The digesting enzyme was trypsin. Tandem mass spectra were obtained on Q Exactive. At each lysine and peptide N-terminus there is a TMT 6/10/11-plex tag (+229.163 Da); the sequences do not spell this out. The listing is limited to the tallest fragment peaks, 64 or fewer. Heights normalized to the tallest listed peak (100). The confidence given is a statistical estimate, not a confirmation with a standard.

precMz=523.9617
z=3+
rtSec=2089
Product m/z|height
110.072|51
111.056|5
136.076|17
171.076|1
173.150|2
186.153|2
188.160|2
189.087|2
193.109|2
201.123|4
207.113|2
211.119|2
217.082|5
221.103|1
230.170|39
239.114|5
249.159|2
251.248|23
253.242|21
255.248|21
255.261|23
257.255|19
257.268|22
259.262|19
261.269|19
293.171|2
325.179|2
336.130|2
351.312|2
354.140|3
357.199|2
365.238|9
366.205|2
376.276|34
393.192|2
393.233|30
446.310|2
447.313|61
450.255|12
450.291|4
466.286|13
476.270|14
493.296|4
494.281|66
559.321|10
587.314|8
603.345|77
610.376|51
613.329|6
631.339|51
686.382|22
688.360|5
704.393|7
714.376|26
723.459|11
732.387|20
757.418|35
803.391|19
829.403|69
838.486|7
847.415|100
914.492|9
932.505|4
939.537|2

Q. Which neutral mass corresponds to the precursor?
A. 1568.863 Da. Working: subtract the proton mass 1.00728 from the m/z, then multiply by 3.

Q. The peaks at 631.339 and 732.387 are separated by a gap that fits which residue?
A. Subtraction gives 101.048, which matches the residue mass of threonine (T) (101.048).

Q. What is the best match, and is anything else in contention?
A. YTHTDIYAK
Est. probability: 99%

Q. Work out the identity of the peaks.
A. 847.415 b5+, 603.345 a3+, 829.403 b5-H2O+, 494.281 b2+, 447.313 y2+, 110.072 Imm-H, 631.339 b3+, 610.376 y3+, 230.170 intact tag, 376.276 y1+, 393.233 b1+, 714.376 b4-H2O+, 732.387 b4+, 136.076 Imm-Y, 476.270 b2-H2O+, 466.286 a2+, 723.459 y4+, 365.238 a1+, 838.486 y5+, 704.393 a4+, 613.329 b3-H2O+, 217.082 internal TD, 239.114 internal TH, 354.140 internal HTD, 336.130 internal HTD-H2O, 211.119 internal TH-CO, 939.537 y6+, 189.087 internal TD-CO, 221.103 internal TH-H2O

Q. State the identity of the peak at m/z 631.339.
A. m/z 631.339 represents b3+, namely the first 3 residues (YTH), charge 1+.